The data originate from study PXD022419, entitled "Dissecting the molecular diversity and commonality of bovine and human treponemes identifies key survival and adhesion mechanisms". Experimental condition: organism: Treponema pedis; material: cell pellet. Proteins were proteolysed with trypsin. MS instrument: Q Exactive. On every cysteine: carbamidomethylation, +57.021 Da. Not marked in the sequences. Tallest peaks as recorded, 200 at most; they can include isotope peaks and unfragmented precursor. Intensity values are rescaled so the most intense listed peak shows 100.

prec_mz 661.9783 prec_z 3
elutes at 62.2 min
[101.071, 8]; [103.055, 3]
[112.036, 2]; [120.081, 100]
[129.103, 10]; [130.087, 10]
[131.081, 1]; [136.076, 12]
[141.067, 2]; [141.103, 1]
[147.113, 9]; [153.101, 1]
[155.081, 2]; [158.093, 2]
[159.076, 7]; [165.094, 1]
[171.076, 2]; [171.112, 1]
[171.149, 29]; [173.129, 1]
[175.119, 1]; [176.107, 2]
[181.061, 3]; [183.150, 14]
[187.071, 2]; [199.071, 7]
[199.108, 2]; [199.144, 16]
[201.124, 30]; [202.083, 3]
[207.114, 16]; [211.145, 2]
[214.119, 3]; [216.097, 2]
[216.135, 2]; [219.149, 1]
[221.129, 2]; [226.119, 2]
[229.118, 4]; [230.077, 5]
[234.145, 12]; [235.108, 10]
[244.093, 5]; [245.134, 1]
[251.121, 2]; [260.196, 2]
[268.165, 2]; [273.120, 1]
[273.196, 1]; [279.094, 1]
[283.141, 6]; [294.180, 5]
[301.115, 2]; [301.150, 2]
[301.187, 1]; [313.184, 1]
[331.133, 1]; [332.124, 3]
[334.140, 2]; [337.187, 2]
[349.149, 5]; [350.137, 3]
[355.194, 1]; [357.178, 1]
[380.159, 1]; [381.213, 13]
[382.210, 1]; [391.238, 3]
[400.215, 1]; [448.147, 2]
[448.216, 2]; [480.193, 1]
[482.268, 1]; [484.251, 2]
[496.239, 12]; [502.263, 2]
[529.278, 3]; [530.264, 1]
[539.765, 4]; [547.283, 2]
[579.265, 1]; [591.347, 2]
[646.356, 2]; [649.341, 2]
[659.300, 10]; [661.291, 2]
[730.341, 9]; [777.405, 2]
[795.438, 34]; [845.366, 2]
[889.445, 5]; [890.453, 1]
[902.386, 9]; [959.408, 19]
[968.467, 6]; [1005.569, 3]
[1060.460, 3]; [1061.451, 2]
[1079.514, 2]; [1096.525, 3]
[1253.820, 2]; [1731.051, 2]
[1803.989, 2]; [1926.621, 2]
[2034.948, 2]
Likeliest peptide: VVVNSFMFTGGDAYDFSK - 99%
Modified residues: none
Molecular formula: C91H130N20O28S
Calculated mass: 1982.9084 Da
Precursor error: +2.3 ppm
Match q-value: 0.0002
Source protein: 5'-nucleotidase (TPE_0395, S6A2R0)
Observed mass: 1982.913 Da
Interpreted peaks:
- y1, 147.11
- y2, 234.15
- y3, 381.21
- y4, 496.24
- y5, 659.30
- y6, 730.34
- y7, 845.37
- y8, 902.39
- y9, 959.41
- y10, 1060.46
- b2, 199.14
- b6, 646.36
- b7, 777.41
- y1-H2O, 129.10
- y1-NH3, 130.09
- y2-H2O, 216.14
- b5-NH3, 482.27
- a2, 171.15
- int TG-CO, 131.08
- int TG-H2O, 141.07
- int TG, 159.08
- int DA, 187.07
- int NS, 202.08
- int SF-CO, 207.11
- int VN, 214.12
- int TGG, 216.10
- int GGD, 230.08
- int SF, 235.11
- int GDA, 244.09
- int VNS-H2O, 283.14
- int GGDA, 301.12
- int VNS, 301.15
- int NSF, 349.15
- int DAY, 350.14
- int NSFM, 480.19
- imm. F, 120.08
- imm. Y, 136.08